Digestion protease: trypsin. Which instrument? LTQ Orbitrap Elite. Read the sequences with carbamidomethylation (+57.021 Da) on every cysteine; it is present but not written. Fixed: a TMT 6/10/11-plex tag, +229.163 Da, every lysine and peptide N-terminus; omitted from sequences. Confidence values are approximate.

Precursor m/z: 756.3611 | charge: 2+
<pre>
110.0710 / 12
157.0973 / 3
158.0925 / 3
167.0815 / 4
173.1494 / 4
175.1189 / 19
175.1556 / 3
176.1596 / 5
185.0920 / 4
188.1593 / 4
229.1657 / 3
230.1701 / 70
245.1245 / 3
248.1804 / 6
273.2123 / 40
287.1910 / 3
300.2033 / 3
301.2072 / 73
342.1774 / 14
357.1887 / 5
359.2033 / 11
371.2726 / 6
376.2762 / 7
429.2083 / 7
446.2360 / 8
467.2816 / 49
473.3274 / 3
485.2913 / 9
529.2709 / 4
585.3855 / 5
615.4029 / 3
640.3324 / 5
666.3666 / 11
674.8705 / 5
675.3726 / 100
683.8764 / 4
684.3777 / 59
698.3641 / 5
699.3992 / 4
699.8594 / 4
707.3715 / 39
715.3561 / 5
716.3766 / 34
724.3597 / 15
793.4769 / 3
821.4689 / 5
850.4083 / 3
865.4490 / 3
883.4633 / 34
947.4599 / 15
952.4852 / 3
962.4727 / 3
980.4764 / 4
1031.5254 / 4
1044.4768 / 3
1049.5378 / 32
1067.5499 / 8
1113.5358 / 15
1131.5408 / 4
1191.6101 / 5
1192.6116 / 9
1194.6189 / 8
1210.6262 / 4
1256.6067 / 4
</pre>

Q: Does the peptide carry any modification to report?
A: Yes, specifically phosphorylation on S3 and oxidation on M8.

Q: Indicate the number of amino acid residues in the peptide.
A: 12 residues in total.

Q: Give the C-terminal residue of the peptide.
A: The residue is arginine (R).

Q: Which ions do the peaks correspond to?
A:
y1-NH3: 158.0925
y1: 175.1189
whole tag: 230.1701
y2-NH3: 245.1245
a1: 273.2123
b1: 301.2072
y3-NH3: 342.1774
y3: 359.2033
y4-NH3: 429.2083
y4: 446.2360
b3-H3PO4: 467.2816
y5-CH4SO: 529.2709
precursor-H3PO4²⁺: 707.3715
precursor-CH4SO²⁺: 724.3597
b7-H3PO4: 821.4689
y8: 850.4083
y9-CH4SO: 883.4633
y9: 947.4599
y11-H3PO4: 1113.5358

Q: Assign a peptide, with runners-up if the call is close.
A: APS[Phospho]PSGLM[Oxidation]SPSR
ID confidence: 0.99
Lower-ranked matches: none